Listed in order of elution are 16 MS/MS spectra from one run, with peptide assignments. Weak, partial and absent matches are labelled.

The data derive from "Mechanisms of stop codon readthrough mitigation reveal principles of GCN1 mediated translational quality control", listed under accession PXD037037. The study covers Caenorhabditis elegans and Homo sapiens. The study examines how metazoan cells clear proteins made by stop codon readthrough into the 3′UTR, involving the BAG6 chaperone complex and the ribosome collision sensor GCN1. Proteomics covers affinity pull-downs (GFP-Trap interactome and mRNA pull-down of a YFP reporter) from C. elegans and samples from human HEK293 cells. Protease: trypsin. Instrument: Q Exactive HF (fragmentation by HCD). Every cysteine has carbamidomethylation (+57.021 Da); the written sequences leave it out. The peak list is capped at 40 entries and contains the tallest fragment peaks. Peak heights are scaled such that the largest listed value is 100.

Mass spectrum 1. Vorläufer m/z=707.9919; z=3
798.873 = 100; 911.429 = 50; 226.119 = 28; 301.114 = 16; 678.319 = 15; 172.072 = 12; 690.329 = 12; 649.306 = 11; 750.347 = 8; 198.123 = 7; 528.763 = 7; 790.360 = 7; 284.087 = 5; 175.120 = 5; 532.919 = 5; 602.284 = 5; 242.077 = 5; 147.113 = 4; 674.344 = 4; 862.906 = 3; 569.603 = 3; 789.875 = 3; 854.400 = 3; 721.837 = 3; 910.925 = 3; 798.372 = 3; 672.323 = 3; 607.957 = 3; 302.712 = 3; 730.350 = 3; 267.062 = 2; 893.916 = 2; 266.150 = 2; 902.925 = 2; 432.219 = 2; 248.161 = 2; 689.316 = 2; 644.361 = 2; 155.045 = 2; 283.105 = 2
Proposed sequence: NGEPQPGSP[+15.9949]GEP[+15.9949]GRP[+15.9949]GQP[+15.9949]GSR [0.70]; none of these [0.30]
Fragment assignments:
175.120 y1
432.219 y4
730.350 y7
528.763 y10^2
678.319 y13^2
721.837 y14^2
750.347 y15^2
798.873 y16^2
862.906 y17^2
911.429 y18^2
607.957 y18^3
172.072 b2
301.114 b3
789.875 y16-H2O^2
790.360 y16-NH3^2
155.045 b2-NH3
283.105 b3-H2O
284.087 b3-NH3
198.123 internal-PQ-CO
226.119 internal-PQ

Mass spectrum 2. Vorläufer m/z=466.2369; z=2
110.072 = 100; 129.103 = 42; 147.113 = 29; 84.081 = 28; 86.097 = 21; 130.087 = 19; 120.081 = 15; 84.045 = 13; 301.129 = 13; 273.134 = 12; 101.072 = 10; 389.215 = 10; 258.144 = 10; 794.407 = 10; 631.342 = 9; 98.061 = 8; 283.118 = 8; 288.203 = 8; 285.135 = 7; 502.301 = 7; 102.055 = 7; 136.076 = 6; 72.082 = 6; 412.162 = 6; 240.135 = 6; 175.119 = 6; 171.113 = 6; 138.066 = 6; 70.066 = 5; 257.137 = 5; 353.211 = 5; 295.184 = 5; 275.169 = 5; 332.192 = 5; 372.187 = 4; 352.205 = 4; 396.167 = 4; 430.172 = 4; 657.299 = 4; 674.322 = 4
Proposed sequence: H[+15.9949]FELGGQK [0.30]; none of these [0.70]
Fragment assignments:
147.113 y1
275.169 y2
332.192 y3
389.215 y4
502.301 y5
631.342 y6
301.129 b2
430.172 b3
657.299 b6
129.103 y1-H2O
130.087 y1-NH3
258.144 y2-NH3
372.187 y4-NH3
283.118 b2-H2O
412.162 b3-H2O
273.134 a2
171.113 internal-LG
84.045 imm E-H2O
84.081 imm K-NH3
86.097 imm L/I
101.072 imm Q
102.055 imm E
110.072 imm H
120.081 imm F

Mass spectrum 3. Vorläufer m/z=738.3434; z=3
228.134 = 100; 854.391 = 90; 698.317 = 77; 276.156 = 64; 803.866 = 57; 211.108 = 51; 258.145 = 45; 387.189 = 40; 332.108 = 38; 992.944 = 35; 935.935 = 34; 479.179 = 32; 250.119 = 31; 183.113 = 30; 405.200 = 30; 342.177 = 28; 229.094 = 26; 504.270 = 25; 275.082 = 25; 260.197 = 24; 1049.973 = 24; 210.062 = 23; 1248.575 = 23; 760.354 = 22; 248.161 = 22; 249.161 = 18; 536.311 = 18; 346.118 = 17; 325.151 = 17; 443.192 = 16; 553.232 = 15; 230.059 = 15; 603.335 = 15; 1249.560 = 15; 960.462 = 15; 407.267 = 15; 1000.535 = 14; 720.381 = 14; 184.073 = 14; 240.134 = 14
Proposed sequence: INNYTSSSNDRGQGDVVEEK via the M+1 peak [0.99]
Fragment assignments:
276.156 y2
405.200 y3
504.270 y4
603.335 y5
960.462 y9
760.354 y14^2
803.866 y15^2
854.391 y16^2
935.935 y17^2
992.944 y18^2
1049.973 y19^2
228.134 b2
342.177 b3
258.145 y2-H2O
387.189 y3-H2O
211.108 b2-NH3
325.151 b3-NH3
229.094 internal-NN

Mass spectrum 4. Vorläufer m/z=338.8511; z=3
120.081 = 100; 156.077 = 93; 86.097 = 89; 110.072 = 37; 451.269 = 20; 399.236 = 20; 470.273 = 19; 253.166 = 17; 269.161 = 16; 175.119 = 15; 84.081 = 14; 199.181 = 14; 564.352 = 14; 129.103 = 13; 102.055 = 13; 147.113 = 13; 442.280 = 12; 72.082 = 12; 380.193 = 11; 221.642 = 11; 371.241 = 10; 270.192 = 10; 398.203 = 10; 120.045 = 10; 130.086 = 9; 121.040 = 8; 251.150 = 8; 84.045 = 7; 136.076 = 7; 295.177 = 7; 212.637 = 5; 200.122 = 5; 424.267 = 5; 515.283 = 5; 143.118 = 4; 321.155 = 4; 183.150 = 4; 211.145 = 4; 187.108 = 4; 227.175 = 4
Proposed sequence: LREAFELH [0.99]
Fragment assignments:
156.077 y1
269.161 y2
398.203 y3
270.192 b2
399.236 b3
200.122 b3^2
470.273 b4
251.150 y2-H2O
380.193 y3-H2O
253.166 b2-NH3
371.241 a3
442.280 a4
84.045 imm E-H2O
86.097 imm L/I
102.055 imm E
110.072 imm H
120.081 imm F

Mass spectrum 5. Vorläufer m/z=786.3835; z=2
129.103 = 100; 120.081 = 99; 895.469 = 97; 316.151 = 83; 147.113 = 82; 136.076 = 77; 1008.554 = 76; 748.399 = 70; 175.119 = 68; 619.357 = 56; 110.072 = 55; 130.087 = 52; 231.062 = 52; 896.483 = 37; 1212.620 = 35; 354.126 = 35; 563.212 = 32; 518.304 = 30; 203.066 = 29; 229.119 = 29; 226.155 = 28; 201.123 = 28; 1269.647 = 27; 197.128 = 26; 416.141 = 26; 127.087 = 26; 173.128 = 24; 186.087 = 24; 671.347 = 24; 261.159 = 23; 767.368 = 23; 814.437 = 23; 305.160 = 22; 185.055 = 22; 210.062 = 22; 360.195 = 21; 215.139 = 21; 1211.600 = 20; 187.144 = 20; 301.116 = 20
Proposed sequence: DDAGGFLFETGTGRK via the M+1 peak [0.99]
Fragment assignments:
147.113 y1
518.304 y5
619.357 y6
748.399 y7
895.469 y8
1008.554 y9
1212.620 y11
1269.647 y12
231.062 b2
416.141 b5
563.212 b6
129.103 y1-H2O
130.087 y1-NH3
203.066 a2
186.087 internal-AGG
261.159 internal-FL
301.116 internal-DAGG
120.081 imm F

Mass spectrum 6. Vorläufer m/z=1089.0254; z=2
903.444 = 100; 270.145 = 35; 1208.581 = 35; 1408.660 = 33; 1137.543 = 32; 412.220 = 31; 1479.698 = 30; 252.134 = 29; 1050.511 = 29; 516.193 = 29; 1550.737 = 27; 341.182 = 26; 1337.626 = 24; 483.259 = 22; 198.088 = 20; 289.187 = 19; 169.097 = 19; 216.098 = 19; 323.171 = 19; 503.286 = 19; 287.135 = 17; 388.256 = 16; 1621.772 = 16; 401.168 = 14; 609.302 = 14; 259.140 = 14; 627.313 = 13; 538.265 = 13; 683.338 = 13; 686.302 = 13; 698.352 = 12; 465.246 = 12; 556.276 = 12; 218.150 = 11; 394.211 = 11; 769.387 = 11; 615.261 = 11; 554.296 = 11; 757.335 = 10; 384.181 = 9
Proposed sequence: ASGAPATAAAAEASFPSTDDVAAK [0.99]
Fragment assignments:
218.150 y2
289.187 y3
388.256 y4
503.286 y5
903.444 y9
1050.511 y10
1137.543 y11
1208.581 y12
1337.626 y13
1408.660 y14
1479.698 y15
1550.737 y16
1621.772 y17
216.098 b3
287.135 b4
556.276 b7
627.313 b8
698.352 b9
769.387 b10
198.088 b3-H2O
538.265 b7-H2O
609.302 b8-H2O
259.140 a4
169.097 internal-AP
252.134 internal-PAT-H2O
270.145 internal-PAT
341.182 internal-APAT
401.168 internal-PSTD
412.220 internal-PATAA
483.259 internal-PATAAA
516.193 internal-PSTDD
615.261 internal-PSTDDV

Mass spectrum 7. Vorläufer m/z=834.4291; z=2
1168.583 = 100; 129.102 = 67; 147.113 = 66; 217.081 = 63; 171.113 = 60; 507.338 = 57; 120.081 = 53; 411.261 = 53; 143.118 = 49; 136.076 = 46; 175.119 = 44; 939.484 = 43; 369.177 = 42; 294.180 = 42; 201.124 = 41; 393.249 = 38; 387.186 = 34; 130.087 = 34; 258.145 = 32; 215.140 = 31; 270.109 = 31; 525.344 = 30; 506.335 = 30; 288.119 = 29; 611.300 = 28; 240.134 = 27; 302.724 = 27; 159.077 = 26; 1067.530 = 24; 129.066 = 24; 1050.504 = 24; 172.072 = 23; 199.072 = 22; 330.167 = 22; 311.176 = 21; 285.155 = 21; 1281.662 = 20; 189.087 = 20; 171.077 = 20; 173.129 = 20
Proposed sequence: VASEITQNTLSTEFK [0.99]
Fragment assignments:
147.113 y1
294.180 y2
611.300 y5
939.484 y8
1067.530 y9
1168.583 y10
1281.662 y11
171.113 b2
258.145 b3
387.186 b4
129.102 y1-H2O
130.087 y1-NH3
1050.504 y9-NH3
240.134 b3-H2O
369.177 b4-H2O
143.118 a2
159.077 internal-AS
171.077 internal-ST-H2O
173.129 internal-LS-CO
189.087 internal-ST
199.072 internal-SE-H2O
201.124 internal-LS
215.140 internal-IT
217.081 internal-SE
270.109 internal-ASE-H2O
288.119 internal-ASE
330.167 internal-SEI
120.081 imm F

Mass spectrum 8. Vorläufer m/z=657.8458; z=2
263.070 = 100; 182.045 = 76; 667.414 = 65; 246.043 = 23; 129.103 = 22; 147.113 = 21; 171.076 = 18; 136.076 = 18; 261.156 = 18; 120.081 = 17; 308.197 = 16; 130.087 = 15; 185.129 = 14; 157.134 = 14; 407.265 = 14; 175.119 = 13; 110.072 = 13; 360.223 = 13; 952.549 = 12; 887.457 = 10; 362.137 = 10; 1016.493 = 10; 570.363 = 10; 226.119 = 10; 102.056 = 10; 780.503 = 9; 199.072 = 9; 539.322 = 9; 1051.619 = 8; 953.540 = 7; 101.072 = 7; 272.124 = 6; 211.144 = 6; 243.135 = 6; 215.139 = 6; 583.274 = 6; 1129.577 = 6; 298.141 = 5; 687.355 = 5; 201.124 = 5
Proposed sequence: DM[+15.9949]VGDLPPIVNK via the M+1 peak [0.99]
Fragment assignments:
147.113 y1
261.156 y2
360.223 y3
570.363 y5
667.414 y6
780.503 y7
952.549 y9
1051.619 y10
263.070 b2
362.137 b3
129.103 y1-H2O
130.087 y1-NH3
199.072 b2-CH4SO
298.141 b3-CH4SO
583.274 b6-CH4SO
211.144 internal-LP
272.124 internal-VGD
308.197 internal-LPP
407.265 internal-PPIV

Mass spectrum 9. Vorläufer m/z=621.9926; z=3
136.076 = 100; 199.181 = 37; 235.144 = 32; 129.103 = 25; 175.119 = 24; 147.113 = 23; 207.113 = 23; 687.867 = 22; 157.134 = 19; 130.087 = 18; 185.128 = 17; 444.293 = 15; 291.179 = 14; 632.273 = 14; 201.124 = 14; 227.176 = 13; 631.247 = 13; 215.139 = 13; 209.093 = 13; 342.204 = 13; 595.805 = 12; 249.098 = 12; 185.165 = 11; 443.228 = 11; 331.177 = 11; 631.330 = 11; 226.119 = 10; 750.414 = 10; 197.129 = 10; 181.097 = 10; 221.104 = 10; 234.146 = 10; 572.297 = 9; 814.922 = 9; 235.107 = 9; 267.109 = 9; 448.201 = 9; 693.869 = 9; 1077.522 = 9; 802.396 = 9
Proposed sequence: EPYVLALSEDRDLQSK via the M+1 peak [0.90]
Fragment assignments:
147.113 y1
234.146 y2
1077.522 y9
595.805 y10^2
631.330 y11^2
687.867 y12^2
129.103 y1-H2O
130.087 y1-NH3
572.297 y5-H2O
209.093 b2-H2O
136.076 imm Y

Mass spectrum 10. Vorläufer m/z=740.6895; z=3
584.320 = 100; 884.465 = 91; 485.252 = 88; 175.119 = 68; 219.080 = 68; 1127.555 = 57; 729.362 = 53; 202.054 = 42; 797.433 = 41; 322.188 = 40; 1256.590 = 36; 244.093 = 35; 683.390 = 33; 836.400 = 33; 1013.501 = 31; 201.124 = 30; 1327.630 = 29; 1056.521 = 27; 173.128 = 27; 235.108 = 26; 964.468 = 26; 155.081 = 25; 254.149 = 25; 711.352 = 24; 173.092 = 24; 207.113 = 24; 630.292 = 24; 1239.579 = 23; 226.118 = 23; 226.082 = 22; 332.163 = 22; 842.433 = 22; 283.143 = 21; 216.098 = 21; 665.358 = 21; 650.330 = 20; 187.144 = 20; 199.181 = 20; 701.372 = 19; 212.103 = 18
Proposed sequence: AM[+15.9949]LSGPGVYAENESNVVYFR via the M+1 peak [0.99]
Fragment assignments:
175.119 y1
322.188 y2
485.252 y3
584.320 y4
683.390 y5
797.433 y6
884.465 y7
1013.501 y8
1127.555 y9
1256.590 y10
1327.630 y11
219.080 b2
332.163 b3
630.292 b7
729.362 b8
155.081 b2-CH4SO
665.358 b8-CH4SO
711.352 b8-H2O
173.128 internal-LS-CO
201.124 internal-LS
207.113 internal-YA-CO
212.103 internal-GPG
216.098 internal-EN-CO
226.082 internal-EN-H2O
235.108 internal-YA
244.093 internal-EN
254.149 internal-PGV

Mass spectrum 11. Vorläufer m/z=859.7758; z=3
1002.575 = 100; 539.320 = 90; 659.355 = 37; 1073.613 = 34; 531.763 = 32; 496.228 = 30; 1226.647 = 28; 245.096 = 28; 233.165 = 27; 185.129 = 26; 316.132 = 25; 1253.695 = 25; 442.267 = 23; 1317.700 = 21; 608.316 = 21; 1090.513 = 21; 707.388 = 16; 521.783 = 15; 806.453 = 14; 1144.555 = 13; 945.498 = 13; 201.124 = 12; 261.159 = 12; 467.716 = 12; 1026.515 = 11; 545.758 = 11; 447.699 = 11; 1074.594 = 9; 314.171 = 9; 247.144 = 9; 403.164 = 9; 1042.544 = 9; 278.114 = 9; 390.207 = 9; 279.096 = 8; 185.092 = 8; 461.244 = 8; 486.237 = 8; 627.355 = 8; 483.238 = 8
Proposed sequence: FLPPP[+15.9949]GHFGPMGVPSPYGSVPPPTK via the M+1 peak [0.50]; FLPPPGHFGPM[+15.9949]GVPSPYGSVPPPTK via the M+1 peak [0.30]; none of these [0.20]
Fragment assignments (first sequence):
442.267 y4
539.320 y5
945.498 y9
1042.544 y10
521.783 y10^2
1226.647 y12
261.159 b2
233.165 a2

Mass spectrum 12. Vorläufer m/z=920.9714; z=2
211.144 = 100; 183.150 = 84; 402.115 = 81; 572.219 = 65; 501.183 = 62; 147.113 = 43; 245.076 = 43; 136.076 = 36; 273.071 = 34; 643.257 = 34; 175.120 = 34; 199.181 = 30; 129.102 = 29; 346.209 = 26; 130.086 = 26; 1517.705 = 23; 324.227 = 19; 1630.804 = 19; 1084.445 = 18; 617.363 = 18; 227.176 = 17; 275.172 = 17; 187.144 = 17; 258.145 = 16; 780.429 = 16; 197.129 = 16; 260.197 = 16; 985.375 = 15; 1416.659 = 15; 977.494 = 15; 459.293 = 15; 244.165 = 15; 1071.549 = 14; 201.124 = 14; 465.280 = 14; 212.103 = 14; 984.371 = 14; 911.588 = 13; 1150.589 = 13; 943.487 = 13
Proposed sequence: PLLTDTEQYYSALAQK [0.99]
Fragment assignments:
147.113 y1
275.172 y2
346.209 y3
459.293 y4
617.363 y6
780.429 y7
943.487 y8
1071.549 y9
1416.659 y12
1517.705 y13
1630.804 y14
211.144 b2
324.227 b3
129.102 y1-H2O
130.086 y1-NH3
258.145 y2-NH3
183.150 a2
199.181 internal-LL-CO
227.176 internal-LL
136.076 imm Y

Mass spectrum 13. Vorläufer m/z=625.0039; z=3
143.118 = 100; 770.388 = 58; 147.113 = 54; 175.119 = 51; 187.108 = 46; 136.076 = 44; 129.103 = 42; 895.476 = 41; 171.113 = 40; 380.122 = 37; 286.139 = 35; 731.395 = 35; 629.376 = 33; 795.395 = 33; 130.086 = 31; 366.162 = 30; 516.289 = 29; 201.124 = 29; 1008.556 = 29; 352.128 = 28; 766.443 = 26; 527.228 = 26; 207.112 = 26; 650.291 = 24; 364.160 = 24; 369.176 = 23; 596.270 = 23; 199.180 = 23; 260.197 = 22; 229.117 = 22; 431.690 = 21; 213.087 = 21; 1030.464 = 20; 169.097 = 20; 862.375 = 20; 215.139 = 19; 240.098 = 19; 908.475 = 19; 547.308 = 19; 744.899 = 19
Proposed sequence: GLDVDH[+15.9949]LVIEHINVQR [0.70]; none of these [0.30]
Fragment assignments:
175.119 y1
516.289 y4
629.376 y5
895.476 y7
1008.556 y8
744.899 y12^2
171.113 b2
286.139 b3
143.118 a2

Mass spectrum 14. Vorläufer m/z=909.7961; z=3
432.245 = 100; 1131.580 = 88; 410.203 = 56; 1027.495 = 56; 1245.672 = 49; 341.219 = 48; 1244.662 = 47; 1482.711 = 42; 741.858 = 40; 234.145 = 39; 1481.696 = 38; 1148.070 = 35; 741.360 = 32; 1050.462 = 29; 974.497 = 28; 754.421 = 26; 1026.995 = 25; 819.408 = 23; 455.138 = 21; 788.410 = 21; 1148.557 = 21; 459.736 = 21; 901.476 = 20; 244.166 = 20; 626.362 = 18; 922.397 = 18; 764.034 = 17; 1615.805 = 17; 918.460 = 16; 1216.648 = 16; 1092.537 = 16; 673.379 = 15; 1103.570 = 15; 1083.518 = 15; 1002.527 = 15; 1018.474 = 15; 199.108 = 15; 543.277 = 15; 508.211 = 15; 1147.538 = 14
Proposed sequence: DRLLQAGFTELPESGHWDIQPTSK via the M+2 peak [0.99]
Fragment assignments:
234.145 y2
432.245 y4
673.379 y6
788.410 y7
974.497 y8
1481.696 y13
741.360 y13^2
626.362 b5
754.421 b7
901.476 b8
1002.527 b9
1131.580 b10
1244.662 b11
1026.995 b18^2
1083.518 b19^2
543.277 y5-NH3
1018.474 b18-NH3^2
199.108 internal-PT
508.211 internal-PESGH
741.858 y13^2 13C
1027.495 b18^2 13C
1245.672 b11 13C
1482.711 y13 13C

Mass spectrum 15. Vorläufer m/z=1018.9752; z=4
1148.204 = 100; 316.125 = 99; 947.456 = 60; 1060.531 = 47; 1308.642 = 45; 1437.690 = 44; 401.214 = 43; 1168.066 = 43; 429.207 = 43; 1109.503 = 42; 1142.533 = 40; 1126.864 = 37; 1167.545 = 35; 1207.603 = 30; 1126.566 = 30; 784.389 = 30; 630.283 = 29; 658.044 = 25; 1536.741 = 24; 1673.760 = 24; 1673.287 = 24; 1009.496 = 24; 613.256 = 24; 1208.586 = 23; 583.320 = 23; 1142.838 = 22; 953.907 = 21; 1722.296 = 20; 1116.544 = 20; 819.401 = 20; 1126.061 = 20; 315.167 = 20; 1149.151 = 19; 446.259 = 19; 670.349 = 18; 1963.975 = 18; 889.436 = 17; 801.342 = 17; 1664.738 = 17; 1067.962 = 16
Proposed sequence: NSGGINSPPDSIVM[+15.9949]ESHPSWGQ[+0.9840]GGQVETFLYNSHGIEK [0.30]; NSGGINSPPDSIVM[+15.9949]ESHPSWGQGGQ[+0.9840]VETFLYNSHGIEK [0.25]; NSGGINSPPDSIVM[+15.9949]ESHPSWGQGGQVETFLYNSHGIEK via the M+1 peak [0.10]; none of these [0.35]
Fragment assignments (first sequence):
446.259 y4
583.320 y5
670.349 y6
784.389 y7
947.456 y8
1060.531 y9
1207.603 y10
1308.642 y11
1437.690 y12
1536.741 y13
1168.066 y21^2
1673.760 y30^2
1722.296 y31^2
316.125 b4
429.207 b5
630.283 b7
1664.738 y30-H2O^2
613.256 b7-NH3
401.214 a5
315.167 internal-INS

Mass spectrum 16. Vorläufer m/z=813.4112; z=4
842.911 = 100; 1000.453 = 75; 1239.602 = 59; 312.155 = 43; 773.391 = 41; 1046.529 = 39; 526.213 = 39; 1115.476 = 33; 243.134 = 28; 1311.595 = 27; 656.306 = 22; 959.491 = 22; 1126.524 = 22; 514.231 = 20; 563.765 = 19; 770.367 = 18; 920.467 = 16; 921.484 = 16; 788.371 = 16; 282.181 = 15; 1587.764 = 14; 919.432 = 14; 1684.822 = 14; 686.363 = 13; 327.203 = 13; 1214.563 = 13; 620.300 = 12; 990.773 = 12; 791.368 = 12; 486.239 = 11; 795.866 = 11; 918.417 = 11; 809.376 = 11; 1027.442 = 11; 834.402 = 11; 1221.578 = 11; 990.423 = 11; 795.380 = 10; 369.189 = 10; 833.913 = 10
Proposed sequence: VNLPGVTMSSHTEVLPPTDDISSVSSLSSHR via the M+1 peak [0.90]
Fragment assignments:
486.239 y4
686.363 y6
773.391 y7
959.491 y9
1046.529 y10
1587.764 y15
1684.822 y16
842.911 y16^2
327.203 b3
833.913 y16-H2O^2
834.402 y16-NH3^2
526.213 internal-PPTDD